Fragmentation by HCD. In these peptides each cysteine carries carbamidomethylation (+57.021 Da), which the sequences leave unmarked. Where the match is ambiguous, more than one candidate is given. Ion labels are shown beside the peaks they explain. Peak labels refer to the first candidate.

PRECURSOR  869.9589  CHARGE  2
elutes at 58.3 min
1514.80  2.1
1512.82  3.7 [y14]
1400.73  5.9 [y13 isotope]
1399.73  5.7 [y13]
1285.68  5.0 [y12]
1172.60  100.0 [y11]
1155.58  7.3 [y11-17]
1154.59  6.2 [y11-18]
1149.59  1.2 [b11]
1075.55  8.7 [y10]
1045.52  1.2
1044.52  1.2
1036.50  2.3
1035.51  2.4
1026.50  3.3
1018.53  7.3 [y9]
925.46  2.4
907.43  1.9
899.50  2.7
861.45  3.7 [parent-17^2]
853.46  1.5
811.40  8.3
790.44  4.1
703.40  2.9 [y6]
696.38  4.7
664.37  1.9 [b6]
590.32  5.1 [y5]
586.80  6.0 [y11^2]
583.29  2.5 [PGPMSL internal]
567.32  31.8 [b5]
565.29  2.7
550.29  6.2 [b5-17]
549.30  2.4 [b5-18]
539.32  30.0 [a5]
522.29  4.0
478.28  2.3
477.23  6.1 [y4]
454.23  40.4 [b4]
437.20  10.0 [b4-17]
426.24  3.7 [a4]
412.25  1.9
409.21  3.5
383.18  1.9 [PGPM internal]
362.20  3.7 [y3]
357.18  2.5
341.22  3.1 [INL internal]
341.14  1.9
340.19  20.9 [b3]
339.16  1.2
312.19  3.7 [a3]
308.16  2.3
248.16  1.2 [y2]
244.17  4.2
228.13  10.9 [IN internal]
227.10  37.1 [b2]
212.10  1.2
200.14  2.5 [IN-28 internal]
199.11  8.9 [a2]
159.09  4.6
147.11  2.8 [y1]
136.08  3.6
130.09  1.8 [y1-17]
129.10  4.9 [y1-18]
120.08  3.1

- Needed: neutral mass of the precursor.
  Using (m/z − 1.00728) × 2, the mass is 1737.903 Da.

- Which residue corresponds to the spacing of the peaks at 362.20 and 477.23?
  The gap amounts to 115.03; the matching residue is aspartate (D) at residue mass 115.03.

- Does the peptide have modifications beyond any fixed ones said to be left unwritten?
  Nope.

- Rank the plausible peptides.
  #1 PEINLPGPMSLIDNTK (near certain, 99%)

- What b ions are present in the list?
  b2, b3, b4, b5, b6 and b11.

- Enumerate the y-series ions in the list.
  y1, y2, y3, y4, y5, y6, y9, y10, y11, y12, y13 and y14.

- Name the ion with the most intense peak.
  The peak at m/z 1172.60 is assigned to y11, which represents the last 11 residues (PGPMSLIDNTK), charge 1+.

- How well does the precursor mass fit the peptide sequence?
  Compared with the calculated m/z (869.9558), the error amounts to +3.5 ppm.